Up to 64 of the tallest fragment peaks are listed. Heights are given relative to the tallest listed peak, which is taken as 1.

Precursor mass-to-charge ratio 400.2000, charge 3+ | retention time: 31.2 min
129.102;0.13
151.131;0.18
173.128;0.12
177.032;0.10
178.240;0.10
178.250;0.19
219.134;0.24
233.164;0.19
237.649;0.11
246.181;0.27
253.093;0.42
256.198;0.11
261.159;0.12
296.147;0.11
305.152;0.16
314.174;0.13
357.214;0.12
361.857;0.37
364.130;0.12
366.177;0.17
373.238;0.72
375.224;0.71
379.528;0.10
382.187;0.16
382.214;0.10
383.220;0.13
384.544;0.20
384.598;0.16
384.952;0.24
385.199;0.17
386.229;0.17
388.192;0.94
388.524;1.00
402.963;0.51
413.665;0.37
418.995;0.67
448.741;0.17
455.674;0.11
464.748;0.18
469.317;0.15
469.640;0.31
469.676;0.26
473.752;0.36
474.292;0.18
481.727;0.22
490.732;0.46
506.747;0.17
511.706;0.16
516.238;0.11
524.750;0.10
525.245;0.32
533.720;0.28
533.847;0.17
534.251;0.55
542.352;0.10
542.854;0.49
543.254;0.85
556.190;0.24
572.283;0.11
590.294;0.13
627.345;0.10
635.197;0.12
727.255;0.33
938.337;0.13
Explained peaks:
  219.134 y2
  253.093 b2
  296.147 b5-H2O(2+)
  305.152 b5(2+)
  357.214 internal IKD
  361.857 y9(3+)
  366.177 b3
  464.748 y8-H2O(2+)
  473.752 y8(2+)
  481.727 b8-H2O(2+)
  490.732 b8(2+)
  525.245 b9-H2O(2+)
  534.251 b9(2+)
  572.283 y5-H2O
  590.294 y5
Matches:
#1 DHIKDSFHSL | 0.99
Modifications: none
Monoisotopic mass: 1197.5778 Da
Mass error: +0.3 ppm
Intensity explained: 24%
Cleavages seen: 6 of 9
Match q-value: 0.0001
From protein: Protein max (MAX, P61244)
Protein's organism: Homo sapiens

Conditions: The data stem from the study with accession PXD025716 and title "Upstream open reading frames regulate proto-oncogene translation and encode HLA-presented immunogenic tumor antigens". Derived from Homo sapiens. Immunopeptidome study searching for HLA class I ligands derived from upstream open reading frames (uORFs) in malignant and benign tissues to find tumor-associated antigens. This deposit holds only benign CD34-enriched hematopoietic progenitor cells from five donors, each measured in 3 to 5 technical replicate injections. Recorded for this sample: material: CD34-enriched hematopoietic progenitor cells from mobilized blood; clinical group: benign (no hematological malignancy); extract: HLA class I peptides (W6/32 immunoaffinity); method: nano-LC-MS/MS, Orbitrap Fusion Lumos, CID, positive. No protease step here; the peptides were measured undigested. Fragment ions were generated by CID.